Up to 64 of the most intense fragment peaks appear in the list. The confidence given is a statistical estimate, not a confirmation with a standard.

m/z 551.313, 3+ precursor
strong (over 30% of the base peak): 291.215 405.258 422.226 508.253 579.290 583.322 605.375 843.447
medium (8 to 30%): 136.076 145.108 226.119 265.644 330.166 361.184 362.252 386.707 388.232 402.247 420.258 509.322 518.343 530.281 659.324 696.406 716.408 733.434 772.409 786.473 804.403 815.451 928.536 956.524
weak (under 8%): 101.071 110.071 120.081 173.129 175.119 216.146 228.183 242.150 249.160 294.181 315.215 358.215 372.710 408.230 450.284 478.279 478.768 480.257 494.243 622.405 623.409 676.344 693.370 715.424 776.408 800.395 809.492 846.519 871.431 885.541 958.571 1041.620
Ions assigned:
* 291.215 = y1
* 583.322 = y3
* 843.447 = b6
* 422.226 = b6(2+)
* 420.258 = y2
* 330.166 = b4(2+)
* 386.707 = b5(2+)
* 956.524 = b7
* 265.644 = b3(2+)
* 696.406 = y4
* 145.108 = intact tag
* 136.076 = imm(Y)
* 659.324 = b4
* 928.536 = a7
* 402.247 = y2-18
* 815.451 = a6
* 772.409 = b5
* 530.281 = b3
* 478.768 = b7(2+)
* 809.492 = y5
Ranking:
* (itraq4)-RNDELALLYEK(itraq4) (prob. 99%)
Modified residues: an iTRAQ 4-plex tag on the N-terminus and an iTRAQ 4-plex tag on K11
Elemental formula: C68[13C]6H122N18[15N]2O22
Calculated mass: 1650.9185 Da
Explained intensity: 45%
Bond coverage: 8 of 10
Observed mass: 1650.917 Da
Residues the ladder does not order: R1-D3

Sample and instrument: Sample: Mus musculus. The sample: material: sperm; itraq mix: Cmtm4 knockout and wild type. Proteins were cut into peptides with trypsin. The instrument used was Q Exactive.